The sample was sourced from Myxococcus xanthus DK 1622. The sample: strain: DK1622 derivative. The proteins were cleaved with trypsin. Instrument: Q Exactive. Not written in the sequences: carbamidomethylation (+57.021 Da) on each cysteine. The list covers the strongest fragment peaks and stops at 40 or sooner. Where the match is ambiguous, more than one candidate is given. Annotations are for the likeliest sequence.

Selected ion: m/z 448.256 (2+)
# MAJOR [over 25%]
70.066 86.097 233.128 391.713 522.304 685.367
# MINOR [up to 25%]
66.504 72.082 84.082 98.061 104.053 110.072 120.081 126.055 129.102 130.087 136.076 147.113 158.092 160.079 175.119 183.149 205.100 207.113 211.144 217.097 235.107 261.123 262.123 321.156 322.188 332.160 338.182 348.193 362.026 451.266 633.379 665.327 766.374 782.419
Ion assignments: 175.12 (y1 +R), 338.18 (y2 +Y), 451.27 (y3 +L), 522.30 (y4 +A), 685.37 (y5 +Y), 782.42 (y6 +P), 391.71 (y6^2), 211.14 (b2 +LP), 158.09 (y1-NH3), 321.16 (y2-NH3), 183.15 (a2), 207.11 (int YA-CO), 233.13 (int PY-CO), 235.11 (int YA), 261.12 (int PY), 332.16 (int PYA), 348.19 (int YAL), 70.07 (imm P), 86.10 (imm L/I), 136.08 (imm Y)
Top hit: LPYALYR (very high, 99%)
Mods: none
Elemental formula: C44H66N10O10
Monoisotopic mass: 894.4963 Da
Matched intensity: 86%
Backbone bonds with an ion: 6 of 6
Order not shown by the fragments: none